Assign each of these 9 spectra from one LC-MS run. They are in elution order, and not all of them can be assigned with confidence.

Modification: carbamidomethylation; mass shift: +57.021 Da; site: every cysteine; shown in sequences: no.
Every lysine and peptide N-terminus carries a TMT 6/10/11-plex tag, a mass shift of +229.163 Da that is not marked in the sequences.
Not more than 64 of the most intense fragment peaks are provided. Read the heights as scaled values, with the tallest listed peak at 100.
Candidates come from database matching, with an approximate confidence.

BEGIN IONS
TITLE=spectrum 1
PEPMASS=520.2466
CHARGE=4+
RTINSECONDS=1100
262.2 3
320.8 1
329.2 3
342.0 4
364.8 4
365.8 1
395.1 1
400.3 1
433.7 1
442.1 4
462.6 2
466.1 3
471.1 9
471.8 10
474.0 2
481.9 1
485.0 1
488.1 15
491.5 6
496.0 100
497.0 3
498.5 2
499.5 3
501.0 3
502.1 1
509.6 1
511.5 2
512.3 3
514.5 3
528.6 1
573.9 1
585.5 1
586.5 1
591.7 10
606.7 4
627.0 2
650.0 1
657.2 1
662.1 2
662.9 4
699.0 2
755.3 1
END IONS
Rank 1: AAS(ph)SEAAPHHQPPPESR
Estimated confidence: tentative
Lower-ranked matches: AASS(ph)EAAPHHQPPPESR (tentative)
Protein: Striated muscle-specific serine/threonine-protein kinase (Speg, Q62407); Organism: Mus musculus
What each peak is, taking the likeliest candidate:
* 496.0 = precursor-H3PO4++++
* 488.1 = y4
* 591.7 = y10++
* 471.1 = y4-NH3
* 262.2 = y2

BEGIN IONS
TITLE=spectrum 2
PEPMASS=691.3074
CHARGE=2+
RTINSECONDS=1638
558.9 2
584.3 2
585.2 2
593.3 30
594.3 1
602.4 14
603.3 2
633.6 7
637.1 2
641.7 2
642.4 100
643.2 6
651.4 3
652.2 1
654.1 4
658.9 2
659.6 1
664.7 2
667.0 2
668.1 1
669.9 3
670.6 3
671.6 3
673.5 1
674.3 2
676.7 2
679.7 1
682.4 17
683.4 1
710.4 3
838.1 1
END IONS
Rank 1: LRSSAS(ph)ES(ph)R
Estimated confidence: speculative
Lower-ranked matches: LRS(ph)SASES(ph)R (speculative); LRS(ph)SAS(ph)ESR (speculative); LRSS(ph)ASES(ph)R (speculative)
What each peak is, taking the likeliest candidate:
* 642.4 = precursor-H3PO4++
* 682.4 = precursor-H2O++

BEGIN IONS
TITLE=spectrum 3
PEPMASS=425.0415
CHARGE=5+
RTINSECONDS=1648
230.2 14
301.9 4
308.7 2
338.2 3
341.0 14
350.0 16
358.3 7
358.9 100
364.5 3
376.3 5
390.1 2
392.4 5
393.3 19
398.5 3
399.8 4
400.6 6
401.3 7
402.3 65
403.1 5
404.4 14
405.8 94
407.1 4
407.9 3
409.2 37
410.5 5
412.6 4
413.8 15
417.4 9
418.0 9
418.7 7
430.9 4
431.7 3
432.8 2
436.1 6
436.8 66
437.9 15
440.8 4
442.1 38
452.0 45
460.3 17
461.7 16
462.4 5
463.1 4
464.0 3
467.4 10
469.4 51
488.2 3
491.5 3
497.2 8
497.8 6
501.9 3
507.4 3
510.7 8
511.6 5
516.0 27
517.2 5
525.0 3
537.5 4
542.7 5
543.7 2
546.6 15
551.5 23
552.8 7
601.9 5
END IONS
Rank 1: KSEVQAHS(ph)PSRK
Estimated confidence: good
Precursor error: -0.0 ppm; Share of listed intensity explained: 49%; Protein: Microtubule-associated protein 2 (Map2, P20357); Organism: Mus musculus
What each peak is:
* 405.8 = precursor-H3PO4^5
* 436.8 = b8-H3PO4+++
* 402.3 = b3++
* 469.4 = b8+++
* 452.0 = b4++
* 516.0 = b5++
* 551.5 = b6++
* 393.3 = y5-H3PO4++ or b3-H2O++
* 413.8 = b7+++
* 546.6 = y7++
* 341.0 = y6+++
* 510.7 = y6++
* 376.3 = y1

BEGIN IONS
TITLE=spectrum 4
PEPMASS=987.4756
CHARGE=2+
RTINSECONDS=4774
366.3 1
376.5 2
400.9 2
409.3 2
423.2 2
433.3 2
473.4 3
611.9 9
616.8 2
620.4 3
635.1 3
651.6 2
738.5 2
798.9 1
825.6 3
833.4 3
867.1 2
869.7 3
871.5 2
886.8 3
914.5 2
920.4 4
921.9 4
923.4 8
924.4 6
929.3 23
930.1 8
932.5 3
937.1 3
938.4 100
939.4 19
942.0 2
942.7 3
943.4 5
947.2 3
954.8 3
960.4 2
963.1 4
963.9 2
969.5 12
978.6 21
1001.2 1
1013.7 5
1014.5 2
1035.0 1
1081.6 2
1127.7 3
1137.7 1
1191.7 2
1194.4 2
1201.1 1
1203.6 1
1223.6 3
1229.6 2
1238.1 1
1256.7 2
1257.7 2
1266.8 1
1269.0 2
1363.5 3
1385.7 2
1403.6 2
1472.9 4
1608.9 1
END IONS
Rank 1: SSS(ph)FGSVSTSSTSSK
Estimated confidence: tentative
Lower-ranked matches: S(ph)SSFGSVSTSSTSSK (speculative); SS(ph)SFGSVSTSSTSSK (speculative)
Protein: Sorting nexin-16 (Snx16, Q8C080); Organism: Mus musculus
What each peak is, taking the likeliest candidate:
* 938.4 = precursor-H3PO4++
* 978.6 = precursor-H2O++
* 943.4 = b7-H2O
* 1013.7 = y8
* 1472.9 = y13-H3PO4
* 825.6 = y6
* 473.4 = b3-H3PO4
* 620.4 = b4-H3PO4
* 1014.5 = y8 M+1
* 651.6 = y4

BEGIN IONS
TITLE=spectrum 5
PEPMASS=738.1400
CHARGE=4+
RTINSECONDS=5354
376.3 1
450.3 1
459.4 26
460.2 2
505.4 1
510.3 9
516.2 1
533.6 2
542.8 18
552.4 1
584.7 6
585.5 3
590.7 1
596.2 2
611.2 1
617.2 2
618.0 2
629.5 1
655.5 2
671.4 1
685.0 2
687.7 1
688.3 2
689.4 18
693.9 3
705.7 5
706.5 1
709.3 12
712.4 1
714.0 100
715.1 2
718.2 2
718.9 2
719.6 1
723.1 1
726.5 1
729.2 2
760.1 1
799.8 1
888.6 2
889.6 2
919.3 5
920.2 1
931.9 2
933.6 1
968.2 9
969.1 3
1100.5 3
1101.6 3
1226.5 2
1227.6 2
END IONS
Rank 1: TEEVLSPDGS(ph)PSKS(ph)PSKK
Estimated confidence: tentative
Lower-ranked matches: TEEVLSPDGSPS(ph)KS(ph)PSKK (speculative); TEEVLS(ph)PDGSPSKS(ph)PSKK (speculative); TEEVLSPDGSPSKS(ph)PS(ph)KK (speculative)
Protein: Gamma-adducin (Add3, Q9QYB5); Organism: Mus musculus
What each peak is, taking the likeliest candidate:
* 714.0 = precursor-H3PO4++++
* 459.4 = y4++
* 542.8 = y5++
* 968.2 = b14-H3PO4++
* 705.7 = b12-H3PO4++
* 1100.5 = b8
* 1226.5 = b10-H3PO4
* 1227.6 = b10-H3PO4 M+1

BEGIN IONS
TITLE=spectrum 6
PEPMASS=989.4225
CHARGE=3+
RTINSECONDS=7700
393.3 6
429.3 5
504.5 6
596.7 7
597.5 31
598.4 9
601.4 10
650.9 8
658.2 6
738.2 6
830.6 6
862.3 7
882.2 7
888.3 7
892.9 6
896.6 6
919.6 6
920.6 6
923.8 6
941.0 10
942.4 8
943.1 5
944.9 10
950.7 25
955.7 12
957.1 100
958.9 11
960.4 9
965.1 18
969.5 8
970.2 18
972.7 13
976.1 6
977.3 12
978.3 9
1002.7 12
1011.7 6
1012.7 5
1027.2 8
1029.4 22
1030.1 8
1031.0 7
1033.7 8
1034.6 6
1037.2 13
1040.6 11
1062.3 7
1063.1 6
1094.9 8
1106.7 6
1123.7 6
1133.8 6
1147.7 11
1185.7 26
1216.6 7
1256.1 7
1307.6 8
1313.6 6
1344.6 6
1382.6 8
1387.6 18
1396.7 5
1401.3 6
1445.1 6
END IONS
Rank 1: AQPAPPELNS(ph)ESEDYS(ph)PSSSETVR
Estimated confidence: speculative
Lower-ranked matches: AQPAPPELNSES(ph)EDYS(ph)PSSSETVR (speculative); AQPAPPELNS(ph)ESEDYSPSSS(ph)ETVR (speculative); AQPAPPELNS(ph)ESEDYSPSS(ph)SETVR (speculative)
What each peak is, taking the likeliest candidate:
* 957.1 = precursor-H3PO4+++
* 597.5 = b4
* 1185.7 = y20++
* 1029.4 = y9
* 1387.6 = b23-H2O++
* 1147.7 = b9
* 598.4 = b4 M+1
* 969.5 = b15++
* 1307.6 = y11
* 1033.7 = b8
* 1216.6 = b10-H3PO4
* 504.5 = y4
* 1034.6 = b8 M+1
* 830.6 = b13++
* 429.3 = b2
* 1396.7 = b23++

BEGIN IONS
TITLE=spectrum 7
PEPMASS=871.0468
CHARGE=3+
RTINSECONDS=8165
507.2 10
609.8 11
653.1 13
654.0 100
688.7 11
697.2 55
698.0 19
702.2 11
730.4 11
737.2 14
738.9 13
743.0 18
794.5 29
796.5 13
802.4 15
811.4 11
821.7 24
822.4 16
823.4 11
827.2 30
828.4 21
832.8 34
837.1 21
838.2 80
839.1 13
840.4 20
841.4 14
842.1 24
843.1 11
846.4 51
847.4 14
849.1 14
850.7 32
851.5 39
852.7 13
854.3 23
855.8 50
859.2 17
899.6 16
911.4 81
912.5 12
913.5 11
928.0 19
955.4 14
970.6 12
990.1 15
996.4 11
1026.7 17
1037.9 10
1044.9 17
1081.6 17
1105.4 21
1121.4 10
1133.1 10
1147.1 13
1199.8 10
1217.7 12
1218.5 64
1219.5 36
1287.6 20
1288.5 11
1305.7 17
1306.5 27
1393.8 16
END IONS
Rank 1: DTT(ph)SFEDISPQGISDDSSTGSR
Estimated confidence: speculative
Lower-ranked matches: DTTS(ph)FEDISPQGISDDSSTGSR (speculative); DT(ph)TSFEDISPQGISDDSSTGSR (speculative)
What each peak is, taking the likeliest candidate:
* 654.0 = y13++
* 911.4 = y9
* 838.2 = precursor-H3PO4+++
* 1218.5 = b8
* 697.2 = y14++
* 1219.5 = b8 M+1
* 850.7 = b13++
* 794.5 = b12++
* 1306.5 = y13
* 1105.4 = b7
* 1305.7 = b9
* 1081.6 = y11
* 1147.1 = b19++
* 912.5 = y9 M+1
* 811.4 = y16++
* 507.2 = y5

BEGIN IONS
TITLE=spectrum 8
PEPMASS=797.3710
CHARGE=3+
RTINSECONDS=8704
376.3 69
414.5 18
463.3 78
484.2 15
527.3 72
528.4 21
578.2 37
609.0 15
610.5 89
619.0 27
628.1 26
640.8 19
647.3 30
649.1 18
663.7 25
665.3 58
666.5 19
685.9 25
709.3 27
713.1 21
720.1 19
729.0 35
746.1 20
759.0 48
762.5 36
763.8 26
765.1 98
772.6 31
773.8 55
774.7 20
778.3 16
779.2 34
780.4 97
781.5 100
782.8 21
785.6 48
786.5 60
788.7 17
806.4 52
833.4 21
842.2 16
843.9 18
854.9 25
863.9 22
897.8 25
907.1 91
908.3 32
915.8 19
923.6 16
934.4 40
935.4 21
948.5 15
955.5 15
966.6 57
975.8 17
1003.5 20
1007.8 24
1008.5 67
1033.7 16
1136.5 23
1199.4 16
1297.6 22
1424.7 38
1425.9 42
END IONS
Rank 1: M(ox)PQEPVNIEDGDNY(ph)SK
Estimated confidence: tentative
Lower-ranked matches: M(ox)PQEPVNIEDGDNYS(ph)K (speculative)
Protein: Ankyrin-2 (Ank2, Q8C8R3); Organism: Mus musculus
What each peak is, taking the likeliest candidate:
* 463.3 = y2
* 376.3 = y1
* 578.2 = b8++
* 619.0 = y8++
* 1007.8 = y15++ or b15++
* 1136.5 = b8-H2O
* 955.5 = b14-H2O++

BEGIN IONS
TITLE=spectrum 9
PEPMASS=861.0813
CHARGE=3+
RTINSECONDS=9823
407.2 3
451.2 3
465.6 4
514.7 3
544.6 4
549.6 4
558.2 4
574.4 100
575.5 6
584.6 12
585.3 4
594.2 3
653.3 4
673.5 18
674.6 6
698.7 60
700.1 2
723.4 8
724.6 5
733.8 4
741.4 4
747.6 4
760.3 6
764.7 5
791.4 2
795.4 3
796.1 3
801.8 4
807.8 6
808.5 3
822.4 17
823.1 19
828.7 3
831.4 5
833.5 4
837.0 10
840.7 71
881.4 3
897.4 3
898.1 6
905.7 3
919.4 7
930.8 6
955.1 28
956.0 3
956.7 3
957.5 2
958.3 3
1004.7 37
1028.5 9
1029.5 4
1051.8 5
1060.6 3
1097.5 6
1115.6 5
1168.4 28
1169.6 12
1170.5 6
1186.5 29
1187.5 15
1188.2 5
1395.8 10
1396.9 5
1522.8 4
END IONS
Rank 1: AQS(ph)FDVASAPPAAEWAVPQSSR
Estimated confidence: good
Precursor error: +0.3 ppm; Share of listed intensity explained: 51%; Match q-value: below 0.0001; Protein: Intersectin-1 (Itsn1, Q9Z0R4); Organism: Mus musculus
What each peak is:
* 574.4 = y5
* 698.7 = y13++
* 1004.7 = b17++
* 1186.5 = b9
* 955.1 = b16++
* 673.5 = y6
* 1187.5 = b9 M+1
* 1395.8 = y13
* 1028.5 = b7
* 1097.5 = b8-H2O
* 575.5 = y5 M+1
* 674.6 = y6 M+1
* 1396.9 = y13 M+1
* 1115.6 = b8
* 1522.8 = b13
* 1029.5 = b7 M+1

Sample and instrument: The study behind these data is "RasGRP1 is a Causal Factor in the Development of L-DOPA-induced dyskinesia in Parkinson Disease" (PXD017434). Material from Mus musculus was analysed. Striatum lysed in RIPA, acetone precipitated, reduced/alkylated, trypsin digested, TMT labelled and pooled; phosphopeptides enriched with Fe-NTA; nanoLC on PepMap C18 (240 min gradient), Orbitrap Fusion SPS-MS3. Experimental condition: material: striatum; treatment: L-DOPA; extract: phosphopeptide enrichment (Fe-NTA). Proteolysis was carried out with trypsin. Note that the data were acquired on Orbitrap Fusion with CID fragmentation. The fragment scans are low resolution (about ±0.5 m/z).